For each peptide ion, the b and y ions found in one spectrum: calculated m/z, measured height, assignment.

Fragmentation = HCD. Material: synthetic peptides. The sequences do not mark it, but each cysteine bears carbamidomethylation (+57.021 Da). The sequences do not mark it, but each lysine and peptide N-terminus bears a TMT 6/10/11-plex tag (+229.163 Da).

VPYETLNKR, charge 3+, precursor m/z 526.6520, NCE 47
175.119[69] (y1)
266.692[2] (y2 2+)
323.714[2] (y3 2+)
329.239[100] (b1)
380.256[3] (y4 2+)
426.291[5] (b2)
430.779[13] (y5 2+)
495.301[2] (y6 2+)
532.377[2] (y2)
576.832[8] (y7 2+)
589.355[23] (b3)
625.359[34] (y8 2+)
646.420[3] (y3)
702.419[3] (b8 2+)
718.397[20] (b4)
759.504[3] (y4)
819.445[6] (b5)
860.552[7] (y5)
932.529[2] (b6)
989.594[6] (y6)
1152.657[7] (y7)
1249.710[7] (y8)

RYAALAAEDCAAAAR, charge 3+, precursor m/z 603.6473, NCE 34
175.119[100] (y1)
193.639[15] (b1 2+)
246.156[9] (y2)
310.690[13] (b3 2+)
317.193[18] (y3)
346.208[35] (b4 2+)
386.271[10] (b1)
388.230[39] (y4)
402.750[42] (b5 2+)
438.269[59] (b6 2+)
459.267[40] (y5)
473.787[29] (b7 2+)
538.309[28] (b8 2+)
595.822[62] (b9 2+)
619.298[72] (y6)
675.837[26] (b10 2+)
691.409[33] (b4)
711.356[13] (b11 2+)
734.325[47] (y7)
746.874[7] (b12 2+)
804.493[29] (b5)
863.368[35] (y8)
875.530[23] (b6)
934.405[42] (y9)
946.567[9] (b7)
1005.442[31] (y10)
1190.637[6] (b9)

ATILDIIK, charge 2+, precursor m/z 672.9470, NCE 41
301.207[36] (b1)
376.276[56] (y1)
402.255[54] (b2)
489.360[31] (y2)
515.339[35] (b3)
602.444[37] (y3)
628.423[17] (b4)
717.471[18] (y4)
743.450[100] (b5)
830.555[16] (y5)
856.534[20] (b6)
943.639[5] (y6)
969.618[8] (b7)
1044.687[6] (y7)

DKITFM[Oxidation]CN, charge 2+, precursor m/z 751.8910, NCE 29
133.061[9] (y1)
293.091[68] (y2)
345.197[80] (b1)
440.127[17] (y3)
458.797[73] (b4 2+)
532.331[100] (b5 2+)
587.195[5] (y4)
605.849[52] (b6 2+)
685.864[36] (b7 2+)
688.243[2] (y5)
815.539[16] (b3)
916.587[13] (b4)
1063.655[14] (b5)
1158.585[6] (y7)
1210.691[5] (b6)

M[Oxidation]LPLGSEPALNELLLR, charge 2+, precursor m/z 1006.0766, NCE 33
175.119[49] (y1)
288.203[21] (y2)
377.206[100] (b1)
401.287[6] (y3)
490.290[90] (b2)
514.371[26] (y4)
519.819[1] (y9 2+)
587.342[4] (b3)
643.414[3] (y5)
700.427[11] (b4)
757.448[12] (b5)
761.435[13] (y14 2+)
817.977[8] (y15 2+)
844.480[4] (b6)
870.541[4] (y7)
941.578[3] (y8)
1038.631[61] (y9)
1141.612[4] (b9)
1167.673[9] (y10)
1254.705[10] (y11)
1311.727[21] (y12)
1424.811[5] (y13)
1497.782[3] (b12)
1521.864[71] (y14)
1634.948[10] (y15)

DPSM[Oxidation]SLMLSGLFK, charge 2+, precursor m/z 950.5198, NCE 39
345.197[100] (b1)
376.276[37] (y1)
442.250[3] (b2)
523.344[27] (y2)
529.282[9] (b3)
636.428[8] (y3)
676.317[1] (b4)
693.450[24] (y4)
763.349[3] (b5)
780.482[33] (y5)
876.433[4] (b6)
893.566[17] (y6)
1007.474[5] (b7)
1024.606[13] (y7)
1120.558[3] (b8)
1137.690[7] (y8)
1224.722[5] (y9)
1377.696[2] (b11)
1555.843[2] (y12)

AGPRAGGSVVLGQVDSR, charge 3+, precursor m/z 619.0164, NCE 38
175.119[7] (y1)
262.151[100] (y2)
301.207[3] (b1)
306.195[6] (b4 2+)
358.229[2] (b2)
377.178[2] (y3)
442.251[5] (b8 2+)
476.246[2] (y4)
491.785[12] (b9 2+)
541.319[28] (b10 2+)
597.861[16] (b11 2+)
604.305[2] (y5)
626.372[13] (b12 2+)
661.326[18] (y6)
690.401[16] (b13 2+)
739.936[3] (b14 2+)
774.410[13] (y7)
777.921[2] (y16 2+)
797.449[41] (b15 2+)
840.965[2] (b16 2+)
873.479[6] (y8)
883.495[1] (b8)
972.547[1] (y9)
982.563[3] (b9)
1081.632[4] (b10)
1194.716[1] (b11)
1244.659[2] (y13)
1251.737[2] (b12)

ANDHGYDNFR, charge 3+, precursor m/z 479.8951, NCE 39
175.119[14] (y1)
301.207[8] (b1)
322.187[5] (y2)
334.172[21] (b4 2+)
362.682[16] (b5 2+)
415.250[17] (b2)
436.230[30] (y3)
444.214[2] (b6 2+)
454.704[6] (y7 2+)
501.728[8] (b7 2+)
530.277[100] (b3)
551.257[14] (y4)
558.749[2] (b8 2+)
569.239[1] (y9 2+)
667.336[2] (b4)
714.321[11] (y5)
724.358[2] (b5)
771.342[39] (y6)
908.401[2] (y7)

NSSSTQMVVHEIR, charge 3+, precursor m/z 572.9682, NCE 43
175.119[58] (y1)
277.656[52] (y4 2+)
288.203[100] (y2)
327.190[8] (y5 2+)
344.213[25] (b1)
417.246[40] (y3)
431.245[48] (b2)
442.245[1] (y7 2+)
518.277[69] (b3)
554.305[78] (y4)
605.309[74] (b4)
653.373[89] (y5)
687.346[2] (y12 2+)
706.357[44] (b5)
752.441[50] (y6)
834.415[84] (b6)
883.482[33] (y7)
965.456[20] (b7)
1011.540[5] (y8)
1064.524[4] (b8)

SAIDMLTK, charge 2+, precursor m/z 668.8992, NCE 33
317.202[30] (b1)
376.276[37] (y1)
388.239[44] (b2)
477.323[39] (y2)
501.323[32] (b3)
590.407[20] (y3)
616.350[100] (b4)
721.448[63] (y4)
747.391[23] (b5)
836.475[26] (y5)
860.475[19] (b6)
949.559[12] (y6)
961.523[8] (b7)
1020.596[11] (y7)

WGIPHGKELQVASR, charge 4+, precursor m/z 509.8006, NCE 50
175.119[20] (y1)
262.151[4] (y2)
333.188[6] (y3)
410.737[1] (b5 2+)
416.250[29] (b1)
432.257[7] (y4)
439.248[1] (b6 2+)
455.268[2] (b8 3+)
473.271[100] (b2)
560.315[4] (y5)
586.355[44] (b3)
608.864[5] (y9 2+)
673.399[7] (y6)
677.394[1] (y10 2+)
682.398[1] (b8 2+)
683.408[1] (b4)
802.442[3] (y7)

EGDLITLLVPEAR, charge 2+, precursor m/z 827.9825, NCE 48
175.119[39] (y1)
246.156[56] (y2)
359.213[16] (b1)
375.199[1] (y3)
416.234[7] (b2)
472.251[21] (y4)
531.261[100] (b3)
571.320[5] (y5)
644.345[43] (b4)
684.404[3] (y6)
757.429[23] (b5)
797.488[3] (y7)
858.477[19] (b6)
898.536[3] (y8)
971.561[5] (b7)
1011.620[1] (y9)
1084.645[1] (b8)
1124.704[4] (y10)
1296.752[2] (y12)

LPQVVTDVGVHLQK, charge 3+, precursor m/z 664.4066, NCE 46
343.254[100] (b1)
376.276[81] (y1)
377.742[18] (y4 2+)
440.307[7] (b2)
455.787[2] (y6 2+)
504.334[99] (y2)
568.366[87] (b3)
617.418[81] (y3)
667.434[69] (b4)
754.477[26] (y4)
766.502[18] (b5)
853.546[4] (y5)
867.550[5] (b6)
910.567[10] (y6)
982.577[33] (b7)
1009.636[3] (y7)
1081.646[5] (b8)
1124.662[2] (y8)
1138.667[15] (b9)
1225.710[3] (y9)
1237.735[2] (b10)
1324.779[1] (y10)